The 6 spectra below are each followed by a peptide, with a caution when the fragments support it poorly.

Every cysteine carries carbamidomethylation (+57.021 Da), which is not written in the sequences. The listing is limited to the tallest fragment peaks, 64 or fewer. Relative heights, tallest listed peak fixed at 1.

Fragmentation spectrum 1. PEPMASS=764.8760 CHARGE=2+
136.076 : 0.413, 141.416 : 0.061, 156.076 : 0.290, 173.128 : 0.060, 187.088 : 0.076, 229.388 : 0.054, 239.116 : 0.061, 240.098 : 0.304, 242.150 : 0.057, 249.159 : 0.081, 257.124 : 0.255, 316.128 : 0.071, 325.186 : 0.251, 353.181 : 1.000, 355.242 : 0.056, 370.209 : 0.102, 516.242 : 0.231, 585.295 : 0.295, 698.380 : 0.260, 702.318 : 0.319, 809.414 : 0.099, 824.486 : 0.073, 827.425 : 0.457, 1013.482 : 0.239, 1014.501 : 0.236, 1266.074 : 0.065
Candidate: (pyro)-QQLYWELSQLTH - 99%
Marked peaks: y1 (156.076) | y2 (257.124) | y3 (370.209) | y5 (585.295) | y6 (698.380) | y7 (827.425) | b2 (240.098) | b3 (353.181) | b4 (516.242) | b5 (702.318) | y2-18 (239.116) | y7-18 (809.414) | a3 (325.186) | internal QL (242.150) | internal WE (316.128) | imm Y (136.076)

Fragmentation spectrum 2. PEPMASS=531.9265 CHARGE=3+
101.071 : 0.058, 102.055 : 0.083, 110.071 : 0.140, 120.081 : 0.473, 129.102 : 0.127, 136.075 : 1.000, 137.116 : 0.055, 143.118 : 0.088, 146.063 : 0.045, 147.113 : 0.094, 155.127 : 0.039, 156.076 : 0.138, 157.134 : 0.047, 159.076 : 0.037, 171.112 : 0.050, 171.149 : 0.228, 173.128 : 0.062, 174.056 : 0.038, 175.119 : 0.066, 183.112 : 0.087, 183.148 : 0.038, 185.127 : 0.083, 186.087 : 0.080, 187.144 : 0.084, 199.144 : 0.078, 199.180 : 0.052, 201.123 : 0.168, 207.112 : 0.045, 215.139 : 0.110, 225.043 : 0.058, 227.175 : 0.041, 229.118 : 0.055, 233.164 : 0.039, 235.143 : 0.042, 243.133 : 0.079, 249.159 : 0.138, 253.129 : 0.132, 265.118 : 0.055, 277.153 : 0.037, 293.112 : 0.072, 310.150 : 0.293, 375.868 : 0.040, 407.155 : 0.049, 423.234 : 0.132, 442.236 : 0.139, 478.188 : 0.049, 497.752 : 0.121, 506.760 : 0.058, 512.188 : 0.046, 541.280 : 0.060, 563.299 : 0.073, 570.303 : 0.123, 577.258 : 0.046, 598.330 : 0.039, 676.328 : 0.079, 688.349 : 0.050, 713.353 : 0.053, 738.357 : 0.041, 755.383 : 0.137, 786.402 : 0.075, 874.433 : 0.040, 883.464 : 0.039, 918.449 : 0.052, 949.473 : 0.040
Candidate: VVYENAYGQFIGPH - 99%
Marked peaks: y1 (156.076) | y2 (253.129) | y3 (310.150) | y4 (423.234) | y5 (570.303) | y7 (755.383) | y8 (918.449) | b2 (199.144) | b6 (676.328) | y7-17 (738.357) | a2 (171.149) | internal IG-28 (143.118) | internal IG (171.112) | internal NA (186.087) | internal YE-28 (265.118) | internal YE (293.112) | internal YEN (407.155) | imm Q (101.071) | imm E (102.055) | imm H (110.071) | imm F (120.081) | imm Y (136.075)

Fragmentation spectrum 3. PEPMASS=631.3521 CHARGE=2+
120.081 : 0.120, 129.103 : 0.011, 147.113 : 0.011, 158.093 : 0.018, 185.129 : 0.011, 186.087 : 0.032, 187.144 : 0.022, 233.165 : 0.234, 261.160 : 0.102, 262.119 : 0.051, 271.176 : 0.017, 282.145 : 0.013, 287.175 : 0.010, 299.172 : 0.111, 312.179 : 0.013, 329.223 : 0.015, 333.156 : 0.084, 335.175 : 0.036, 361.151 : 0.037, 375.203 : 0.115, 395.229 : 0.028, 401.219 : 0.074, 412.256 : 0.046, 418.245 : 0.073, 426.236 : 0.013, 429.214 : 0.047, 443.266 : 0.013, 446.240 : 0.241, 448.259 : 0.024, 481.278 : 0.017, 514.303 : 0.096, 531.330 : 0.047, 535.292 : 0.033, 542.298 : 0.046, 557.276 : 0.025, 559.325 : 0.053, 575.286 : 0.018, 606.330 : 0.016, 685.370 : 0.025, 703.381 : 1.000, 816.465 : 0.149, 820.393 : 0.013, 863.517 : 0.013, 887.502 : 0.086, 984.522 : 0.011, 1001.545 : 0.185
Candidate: LFNAIPASLGMK - 99%
Marked peaks: y1 (147.113) | y3 (335.175) | y4 (448.259) | y5 (535.292) | y6 (606.330) | y7 (703.381) | y8 (816.465) | y9 (887.502) | y10 (1001.545) | b2 (261.160) | b3 (375.203) | b4 (446.240) | b5 (559.325) | y1-18 (129.103) | y7-18 (685.370) | y10-17 (984.522) | b4-17 (429.214) | b5-17 (542.298) | a2 (233.165) | a4 (418.245) | a5 (531.330) | internal NA-28 (158.093) | internal AI (185.129) | internal NA (186.087) | internal FN (262.119) | internal NAI (299.172) | internal FNA (333.156) | internal PASLG (426.236) | internal PASLGM (557.276) | imm F (120.081)

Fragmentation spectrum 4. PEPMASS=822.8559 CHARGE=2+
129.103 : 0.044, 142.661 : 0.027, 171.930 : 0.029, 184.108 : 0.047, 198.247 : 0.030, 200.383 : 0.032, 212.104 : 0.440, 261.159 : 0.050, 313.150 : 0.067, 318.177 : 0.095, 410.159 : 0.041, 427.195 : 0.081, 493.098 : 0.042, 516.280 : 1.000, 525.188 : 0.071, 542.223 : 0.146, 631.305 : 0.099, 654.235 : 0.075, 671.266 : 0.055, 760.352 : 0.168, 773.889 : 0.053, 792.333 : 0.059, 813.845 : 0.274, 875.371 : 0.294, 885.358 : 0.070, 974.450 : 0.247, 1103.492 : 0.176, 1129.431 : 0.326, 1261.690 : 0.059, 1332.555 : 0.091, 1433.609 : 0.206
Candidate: PNTNDEVDEDPTGNK - 99%
Marked peaks: y2 (261.159) | y3 (318.177) | y5 (516.280) | y6 (631.305) | y7 (760.352) | y8 (875.371) | y9 (974.450) | y10 (1103.492) | y12 (1332.555) | y13 (1433.609) | b2 (212.104) | b3 (313.150) | b4 (427.195) | b5 (542.223) | b6 (671.266) | b8 (885.358) | b10 (1129.431) | y1-18 (129.103) | b5-17 (525.188) | b6-17 (654.235) | a2 (184.108) | parent-18^2 (813.845)

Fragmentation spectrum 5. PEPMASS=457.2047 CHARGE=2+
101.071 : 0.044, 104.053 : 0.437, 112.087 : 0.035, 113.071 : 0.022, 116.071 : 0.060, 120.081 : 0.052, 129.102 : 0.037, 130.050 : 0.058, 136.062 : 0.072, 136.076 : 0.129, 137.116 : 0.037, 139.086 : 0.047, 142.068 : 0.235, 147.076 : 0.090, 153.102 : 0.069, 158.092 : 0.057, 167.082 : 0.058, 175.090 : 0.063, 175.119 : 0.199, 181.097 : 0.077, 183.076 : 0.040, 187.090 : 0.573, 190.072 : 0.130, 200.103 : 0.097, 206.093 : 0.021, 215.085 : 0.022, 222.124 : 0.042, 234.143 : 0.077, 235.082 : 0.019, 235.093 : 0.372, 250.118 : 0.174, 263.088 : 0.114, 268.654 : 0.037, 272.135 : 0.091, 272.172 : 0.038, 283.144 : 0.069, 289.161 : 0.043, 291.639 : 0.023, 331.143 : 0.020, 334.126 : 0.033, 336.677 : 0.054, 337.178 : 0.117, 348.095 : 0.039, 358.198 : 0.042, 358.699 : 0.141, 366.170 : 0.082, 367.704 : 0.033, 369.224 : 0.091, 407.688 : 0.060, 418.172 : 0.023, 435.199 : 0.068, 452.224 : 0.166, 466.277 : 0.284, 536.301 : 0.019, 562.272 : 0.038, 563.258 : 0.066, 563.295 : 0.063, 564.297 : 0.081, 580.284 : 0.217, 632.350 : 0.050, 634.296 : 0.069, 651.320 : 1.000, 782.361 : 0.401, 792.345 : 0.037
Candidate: MMAQYNR - 99%
Marked peaks: y1 (175.119) | y2 (289.161) | y3 (452.224) | y4 (580.284) | y5 (651.320) | y6 (782.361) | b2 (263.088) | b3 (334.126) | y1-17 (158.092) | y2-17 (272.135) | y3-17 (435.199) | y4-18 (562.272) | y4-17 (563.258) | y5-17 (634.296) | a2 (235.093) | internal AQ (200.103) | internal MAQ (331.143) | imm Q (101.071) | imm M (104.053) | imm R-17 (112.087) | imm Y (136.076)

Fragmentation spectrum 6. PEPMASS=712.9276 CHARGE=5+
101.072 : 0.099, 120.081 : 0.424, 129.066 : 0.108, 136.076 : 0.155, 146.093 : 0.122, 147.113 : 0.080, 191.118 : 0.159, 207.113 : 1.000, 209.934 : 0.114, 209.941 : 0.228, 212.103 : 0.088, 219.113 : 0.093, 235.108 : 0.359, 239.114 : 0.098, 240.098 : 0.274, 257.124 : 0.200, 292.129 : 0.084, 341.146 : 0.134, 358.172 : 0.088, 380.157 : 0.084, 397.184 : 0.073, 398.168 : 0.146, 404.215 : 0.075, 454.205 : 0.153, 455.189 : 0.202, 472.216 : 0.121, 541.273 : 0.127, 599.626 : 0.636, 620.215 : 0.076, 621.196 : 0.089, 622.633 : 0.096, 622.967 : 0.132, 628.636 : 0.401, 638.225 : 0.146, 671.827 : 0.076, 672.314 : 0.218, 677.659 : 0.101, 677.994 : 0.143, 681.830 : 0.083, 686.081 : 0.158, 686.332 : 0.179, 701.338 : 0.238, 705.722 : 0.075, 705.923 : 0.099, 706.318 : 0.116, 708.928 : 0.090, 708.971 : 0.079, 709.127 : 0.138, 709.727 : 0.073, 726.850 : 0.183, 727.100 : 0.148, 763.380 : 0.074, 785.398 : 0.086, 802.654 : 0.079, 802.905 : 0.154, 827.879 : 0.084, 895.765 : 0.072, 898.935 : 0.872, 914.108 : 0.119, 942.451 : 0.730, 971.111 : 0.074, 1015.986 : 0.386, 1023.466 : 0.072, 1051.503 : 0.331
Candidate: TGEKSFGCN(deam)EYGKAFSPTSRPTEDQIMHAGEK - 80% or TGEKSFGCNEYGKAFSPTSRPTEDQIMHAGEK isolated at M+1 - 10%
The extra dalton could be deamidation or an isotope peak.
Marked peaks, taking the likeliest candidate: y1 (147.113) | y4 (404.215) | y5 (541.273) | y6 (672.314) | y7 (785.398) | y16^2 (898.935) | y16^3 (599.626) | y17^2 (942.451) | y17^3 (628.636) | y18^2 (1015.986) | y18^3 (677.659) | y19^2 (1051.503) | y19^3 (701.338) | y26^3 (971.111) | internal AG (129.066) | internal AF-28 (191.118) | internal SF-28 (207.113) | internal AF (219.113) | internal SF (235.108) | internal SFG (292.129) | imm Q (101.072) | imm F (120.081) | imm Y (136.076) | y18^3 iso1 (677.994)

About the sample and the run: Sample: Homo sapiens. Ions fragmented via HCD.